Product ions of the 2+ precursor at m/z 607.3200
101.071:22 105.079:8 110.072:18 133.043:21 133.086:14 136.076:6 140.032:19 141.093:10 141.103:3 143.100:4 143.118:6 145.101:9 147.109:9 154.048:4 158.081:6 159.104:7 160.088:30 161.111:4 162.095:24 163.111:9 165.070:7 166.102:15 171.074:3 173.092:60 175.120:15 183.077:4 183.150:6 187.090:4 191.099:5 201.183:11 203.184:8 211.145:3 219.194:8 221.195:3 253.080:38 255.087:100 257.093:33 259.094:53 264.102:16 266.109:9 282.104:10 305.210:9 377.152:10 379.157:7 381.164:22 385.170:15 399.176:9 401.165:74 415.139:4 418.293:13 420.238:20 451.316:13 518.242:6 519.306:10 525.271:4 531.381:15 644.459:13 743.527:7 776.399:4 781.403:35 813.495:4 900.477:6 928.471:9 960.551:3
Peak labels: [(173.092, "y2 +PG"), (420.238, "b1 +(+304.21)-D"), (519.306, "b2 +V"), (781.403, "b4 +FD"), (928.471, "b5 +F"), (776.399, "y7-H2O"), (900.477, "a5"), (305.210, "cleaved tag")]
Interpretation: (+304.21)-DVFDFIPG
Chance of being right: 0.60
Not ruled out: nothing close
Precursor neutral mass: 1212.625 Da

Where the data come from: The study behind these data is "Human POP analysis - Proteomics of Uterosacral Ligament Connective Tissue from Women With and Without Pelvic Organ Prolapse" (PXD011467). Biological source: Homo sapiens. Conditions of this sample: material: uterosacral ligament connective tissue. Proteolysis: trypsin. The data come from Q Exactive.